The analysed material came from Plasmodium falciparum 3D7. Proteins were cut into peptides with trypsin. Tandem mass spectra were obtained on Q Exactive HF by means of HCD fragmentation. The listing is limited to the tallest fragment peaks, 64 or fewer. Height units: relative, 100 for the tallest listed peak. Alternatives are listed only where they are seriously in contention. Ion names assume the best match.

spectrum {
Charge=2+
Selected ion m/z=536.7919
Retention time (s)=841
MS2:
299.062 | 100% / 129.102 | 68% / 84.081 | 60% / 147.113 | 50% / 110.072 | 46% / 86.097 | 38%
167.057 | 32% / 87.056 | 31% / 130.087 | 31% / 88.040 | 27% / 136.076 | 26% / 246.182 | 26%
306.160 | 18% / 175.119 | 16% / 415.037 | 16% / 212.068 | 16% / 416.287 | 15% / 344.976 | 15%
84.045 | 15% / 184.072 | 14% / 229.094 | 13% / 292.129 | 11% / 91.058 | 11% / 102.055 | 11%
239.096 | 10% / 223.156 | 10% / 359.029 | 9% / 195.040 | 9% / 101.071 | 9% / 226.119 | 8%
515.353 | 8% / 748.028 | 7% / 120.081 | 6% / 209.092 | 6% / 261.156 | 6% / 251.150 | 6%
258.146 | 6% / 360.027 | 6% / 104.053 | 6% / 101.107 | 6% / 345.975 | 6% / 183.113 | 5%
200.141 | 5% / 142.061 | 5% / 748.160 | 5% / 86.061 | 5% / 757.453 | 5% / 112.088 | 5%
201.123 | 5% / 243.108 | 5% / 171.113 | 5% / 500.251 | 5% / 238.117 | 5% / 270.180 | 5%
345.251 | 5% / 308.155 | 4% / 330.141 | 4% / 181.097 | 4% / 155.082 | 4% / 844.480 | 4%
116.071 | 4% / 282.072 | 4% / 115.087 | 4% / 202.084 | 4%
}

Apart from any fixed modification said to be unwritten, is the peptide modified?
No, none.

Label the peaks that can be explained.
* 147.113 = y1 +K
* 246.182 = y2 +V
* 345.251 = y3 +V
* 416.287 = y4 +A
* 515.353 = y5 +V
* 757.453 = y7 +NQ
* 844.480 = y8 +S
* 229.094 = b2 +NN
* 129.102 = y1-H2O
* 130.087 = y1-NH3
* 212.068 = b2-NH3
* 87.056 = a1
* 270.180 = VAV internal
* 330.141 = SNQ internal
* 84.045 = immonium Q-NH3
* 84.081 = immonium K-NH3
* 101.071 = immonium Q
* 101.107 = immonium K

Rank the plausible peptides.
* NNSNQVAVVK (secure, 99%)

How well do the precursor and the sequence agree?
The deviation from the calculated m/z of 536.7909 is +1.8 ppm.